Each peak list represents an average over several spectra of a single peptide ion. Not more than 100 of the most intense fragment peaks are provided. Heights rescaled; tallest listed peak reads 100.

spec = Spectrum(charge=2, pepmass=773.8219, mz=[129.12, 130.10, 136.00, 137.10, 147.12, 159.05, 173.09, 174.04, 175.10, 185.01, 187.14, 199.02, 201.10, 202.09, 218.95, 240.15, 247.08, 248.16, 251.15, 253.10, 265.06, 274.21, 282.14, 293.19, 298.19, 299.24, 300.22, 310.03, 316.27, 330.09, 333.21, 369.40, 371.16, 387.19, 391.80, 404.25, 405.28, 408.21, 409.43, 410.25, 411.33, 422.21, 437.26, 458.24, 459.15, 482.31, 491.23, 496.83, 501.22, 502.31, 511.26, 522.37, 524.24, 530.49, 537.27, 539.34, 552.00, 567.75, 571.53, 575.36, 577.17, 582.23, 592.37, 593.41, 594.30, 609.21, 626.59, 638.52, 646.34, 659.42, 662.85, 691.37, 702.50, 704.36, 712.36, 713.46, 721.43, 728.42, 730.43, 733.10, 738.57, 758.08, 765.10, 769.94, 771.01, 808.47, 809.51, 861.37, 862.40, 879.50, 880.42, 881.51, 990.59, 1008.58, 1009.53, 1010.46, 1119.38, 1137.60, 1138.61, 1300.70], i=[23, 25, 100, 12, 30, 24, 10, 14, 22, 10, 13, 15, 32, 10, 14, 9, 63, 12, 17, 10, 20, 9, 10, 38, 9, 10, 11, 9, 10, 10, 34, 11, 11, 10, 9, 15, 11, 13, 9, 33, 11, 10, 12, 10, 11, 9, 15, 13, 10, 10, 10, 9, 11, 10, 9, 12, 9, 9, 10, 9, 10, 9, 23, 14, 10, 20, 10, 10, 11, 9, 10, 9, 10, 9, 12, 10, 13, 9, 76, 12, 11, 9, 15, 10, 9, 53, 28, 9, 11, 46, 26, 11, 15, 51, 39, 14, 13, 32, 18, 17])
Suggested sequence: MDYEEASETSAWK (prob. 99%)
Mods: none
Formula: C66H95N15O26S
Share of listed intensity explained: 43%
Peak identities: 136.00 Imm-Y | 247.08 b2 | 808.47 y7 | 1008.58 y9 | 879.50 y8 | 1009.53 y9 isotope | 333.21 y2 | 410.25 b3 | 1137.60 y10 | 147.12 y1 | 809.51 y7 isotope | 880.42 y8 isotope | 159.05 Imm-W | 592.37 y5 | 1138.61 y10 isotope | 1300.70 y11 | 765.10 precursor-H2O++ | 404.25 y3 | 491.23 y4 | 721.43 y6 | 539.34 b4 | 411.33 b3 isotope | 511.26 a4 | 316.27 y2-NH3 | 704.36 y6-NH3 | 575.36 y5-NH3

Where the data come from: The sample was taken from Zea mays. The method of fragmentation was HCD. MS2 resolution: low (0.5 m/z tolerance).